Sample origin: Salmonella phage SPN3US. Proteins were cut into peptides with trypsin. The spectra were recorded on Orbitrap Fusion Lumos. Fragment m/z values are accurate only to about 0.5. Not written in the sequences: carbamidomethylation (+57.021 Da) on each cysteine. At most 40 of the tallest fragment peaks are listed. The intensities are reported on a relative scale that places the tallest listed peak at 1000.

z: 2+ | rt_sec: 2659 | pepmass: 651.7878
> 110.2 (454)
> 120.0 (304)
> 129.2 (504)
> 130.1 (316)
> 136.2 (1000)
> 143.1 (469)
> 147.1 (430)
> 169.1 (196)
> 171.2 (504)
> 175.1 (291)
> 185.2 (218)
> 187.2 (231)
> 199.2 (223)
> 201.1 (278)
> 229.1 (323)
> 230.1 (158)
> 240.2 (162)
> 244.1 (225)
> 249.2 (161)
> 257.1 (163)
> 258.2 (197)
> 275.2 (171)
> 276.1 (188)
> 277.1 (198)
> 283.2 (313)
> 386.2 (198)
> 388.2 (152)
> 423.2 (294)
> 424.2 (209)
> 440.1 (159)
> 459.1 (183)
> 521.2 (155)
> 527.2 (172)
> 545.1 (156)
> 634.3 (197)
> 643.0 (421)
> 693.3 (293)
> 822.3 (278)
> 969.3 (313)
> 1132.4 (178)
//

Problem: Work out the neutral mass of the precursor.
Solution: Taking the proton mass 1.00728 off the m/z and then multiplying by 2 gives 1301.561 Da.

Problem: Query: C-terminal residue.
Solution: Lysine (K)

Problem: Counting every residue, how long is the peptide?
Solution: The peptide has 11 residues.

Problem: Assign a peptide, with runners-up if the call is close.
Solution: VAYFEGDNEMK - 98%

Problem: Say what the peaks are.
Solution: 120.0 -> imm. F, 129.2 -> y1-H2O, 136.2 -> imm. Y, 143.1 -> a2, 147.1 -> y1, 171.2 -> b2, 521.2 -> y4, 643.0 -> precursor-H2O^2, 693.3 -> y6, 822.3 -> y7, 969.3 -> y8, 1132.4 -> y9

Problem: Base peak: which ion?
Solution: m/z 136.2 is imm. Y: the immonium ion of tyrosine.

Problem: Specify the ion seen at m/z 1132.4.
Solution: m/z 1132.4, ion y9, the last 9 residues (YFEGDNEMK), charge 1+.

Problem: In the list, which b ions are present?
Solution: b2.

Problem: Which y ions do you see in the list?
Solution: y1, y4, y6, y7, y8 and y9.